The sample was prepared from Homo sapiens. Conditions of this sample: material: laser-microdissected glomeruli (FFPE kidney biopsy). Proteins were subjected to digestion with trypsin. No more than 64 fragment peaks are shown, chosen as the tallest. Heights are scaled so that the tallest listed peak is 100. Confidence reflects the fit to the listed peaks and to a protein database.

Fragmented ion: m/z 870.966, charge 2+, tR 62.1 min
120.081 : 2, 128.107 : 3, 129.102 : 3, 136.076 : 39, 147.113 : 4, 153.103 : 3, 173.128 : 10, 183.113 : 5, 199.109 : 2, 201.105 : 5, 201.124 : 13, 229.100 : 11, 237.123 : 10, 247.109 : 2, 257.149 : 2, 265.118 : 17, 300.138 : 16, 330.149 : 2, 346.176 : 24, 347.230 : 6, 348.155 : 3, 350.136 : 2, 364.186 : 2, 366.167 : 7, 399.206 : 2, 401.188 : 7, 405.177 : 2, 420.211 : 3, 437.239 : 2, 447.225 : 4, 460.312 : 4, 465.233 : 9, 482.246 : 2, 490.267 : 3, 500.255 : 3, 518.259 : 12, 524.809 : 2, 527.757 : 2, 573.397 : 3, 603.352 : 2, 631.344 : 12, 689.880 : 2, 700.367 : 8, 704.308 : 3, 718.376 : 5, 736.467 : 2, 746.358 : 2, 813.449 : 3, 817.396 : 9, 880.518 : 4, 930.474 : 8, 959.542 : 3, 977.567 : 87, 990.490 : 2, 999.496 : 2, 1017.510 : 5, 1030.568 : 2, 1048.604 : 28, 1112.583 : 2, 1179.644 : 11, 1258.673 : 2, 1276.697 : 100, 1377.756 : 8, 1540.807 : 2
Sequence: VTYTPMAPGSYLISIK
Estimated confidence: 99%
Modified residues: none
Formula: C81H129N17O23S
Theoretical neutral mass: 1739.9168 Da
Cleavages seen: 12 of 15
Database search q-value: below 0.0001
Organism: Homo sapiens
Precursor neutral mass: 1739.917 Da
Order taken from the database: V1-T2, G9-S10, S14-I15
Fragment annotation: y1 +K (147.113) | y3 +SI (347.230) | y4 +I (460.312) | y5 +L (573.397) | y6 +Y (736.467) | y8 +GS (880.518) | y9 +P (977.567) | y10 +A (1048.604) | y10²⁺ (524.809) | y11 +M (1179.644) | y12 +P (1276.697) | y13 +T (1377.756) | y14 +Y (1540.807) | b2 +VT (201.124) | b3 +Y (364.186) | b4 +T (465.233) | y1-H2O (129.102) | b2-H2O (183.113) | b3-H2O (346.176) | b4-H2O (447.225) | b7-H2O (746.358) | a2 (173.128) | a4 (437.239) | internal TP (199.109) | internal PM-CO (201.105) | internal PM (229.100) | internal TY-CO (237.123) | internal TY-H2O (247.109) | internal TY (265.118) | internal PMA (300.138) | internal TPM (330.149) | internal TYT-H2O (348.155) | internal TYT (366.167) | internal TPMA (401.188) | internal PGSY (405.177) | internal PGSYL (518.259) | internal PGSYLI (631.344) | imm. Y (136.076)